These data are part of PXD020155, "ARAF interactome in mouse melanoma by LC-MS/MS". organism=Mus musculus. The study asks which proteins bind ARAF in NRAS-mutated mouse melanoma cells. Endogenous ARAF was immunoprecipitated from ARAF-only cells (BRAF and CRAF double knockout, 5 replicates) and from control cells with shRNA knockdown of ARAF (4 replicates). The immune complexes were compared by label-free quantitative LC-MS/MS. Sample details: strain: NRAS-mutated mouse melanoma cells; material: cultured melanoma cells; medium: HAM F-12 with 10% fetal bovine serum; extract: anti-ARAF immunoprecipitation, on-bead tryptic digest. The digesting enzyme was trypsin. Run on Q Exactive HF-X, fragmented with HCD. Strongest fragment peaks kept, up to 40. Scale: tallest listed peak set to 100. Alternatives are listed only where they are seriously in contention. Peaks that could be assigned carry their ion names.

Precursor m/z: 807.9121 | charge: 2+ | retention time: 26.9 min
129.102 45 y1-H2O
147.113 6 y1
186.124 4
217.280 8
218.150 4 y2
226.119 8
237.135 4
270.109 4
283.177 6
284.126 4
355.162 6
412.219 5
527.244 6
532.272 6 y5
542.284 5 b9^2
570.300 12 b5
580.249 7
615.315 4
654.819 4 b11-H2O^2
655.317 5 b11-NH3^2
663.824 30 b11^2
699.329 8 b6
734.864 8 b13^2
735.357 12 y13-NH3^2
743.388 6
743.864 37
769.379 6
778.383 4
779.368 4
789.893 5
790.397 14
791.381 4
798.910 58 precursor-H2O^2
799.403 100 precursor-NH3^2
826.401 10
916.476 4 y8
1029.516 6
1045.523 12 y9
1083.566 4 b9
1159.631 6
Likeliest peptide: QGRLDELRDQDAAK
ID confidence: probable
Calculated mass: 1613.8121 Da; Cleavages seen: 6 of 13; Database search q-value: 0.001; Protein match: Surfeit locus protein 6 (Surf6, P70279); Position in protein: 241-254; Taxon: Mus musculus